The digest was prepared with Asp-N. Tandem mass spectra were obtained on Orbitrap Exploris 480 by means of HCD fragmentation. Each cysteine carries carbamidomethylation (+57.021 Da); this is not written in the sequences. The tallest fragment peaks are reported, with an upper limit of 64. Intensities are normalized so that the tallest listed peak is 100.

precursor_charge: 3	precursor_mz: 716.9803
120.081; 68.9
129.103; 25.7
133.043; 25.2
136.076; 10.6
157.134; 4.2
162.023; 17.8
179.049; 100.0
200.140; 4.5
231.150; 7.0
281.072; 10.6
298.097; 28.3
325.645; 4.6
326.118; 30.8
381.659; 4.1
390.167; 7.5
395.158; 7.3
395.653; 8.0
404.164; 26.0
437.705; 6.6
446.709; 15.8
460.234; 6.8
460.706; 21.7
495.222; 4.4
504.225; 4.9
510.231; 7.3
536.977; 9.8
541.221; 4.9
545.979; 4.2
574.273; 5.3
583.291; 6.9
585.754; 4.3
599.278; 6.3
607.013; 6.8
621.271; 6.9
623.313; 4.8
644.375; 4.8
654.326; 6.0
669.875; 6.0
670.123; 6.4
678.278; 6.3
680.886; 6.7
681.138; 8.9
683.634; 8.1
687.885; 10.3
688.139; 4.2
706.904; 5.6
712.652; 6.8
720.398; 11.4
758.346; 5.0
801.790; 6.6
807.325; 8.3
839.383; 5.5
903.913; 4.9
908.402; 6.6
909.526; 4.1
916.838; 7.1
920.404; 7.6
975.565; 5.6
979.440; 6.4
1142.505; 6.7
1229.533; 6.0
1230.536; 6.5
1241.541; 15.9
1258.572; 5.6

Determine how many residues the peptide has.
The peptide is 17 residues long.

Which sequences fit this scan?
CHKDHEISYAKYGSFFC (99%)

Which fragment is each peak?
immonium F 120.081
a1 133.043
immonium Y 136.076
y1 179.049
internal AK 200.140
b2 298.097
y2 326.118
b6-H2O^2 395.158
b6-NH3^2 395.653
b6^2 404.164
b7^2 460.706
b8-H2O^2 495.222
b8^2 504.225
internal KDHE 510.231
b4 541.221
b9^2 585.754
b10^2 621.271
b5 678.278
b12-NH3^2 758.346
b6 807.325
y7 908.402
b7 920.404
y8 979.440
y9 1142.505
y10 1229.533
y10 isotope 1230.536
b10 1241.541

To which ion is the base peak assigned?
The peak at m/z 179.049 is y1: the last residue (C), charge 1+.

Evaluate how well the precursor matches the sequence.
Calculated m/z 716.9804 implies an error of -0.1 ppm.

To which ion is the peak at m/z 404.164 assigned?
The peak at m/z 404.164 is assigned to b6^2, which represents the first 6 residues (CHKDHE), charge 2+.

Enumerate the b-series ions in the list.
b2, b4, b5, b6, b7, b8, b9 and b10.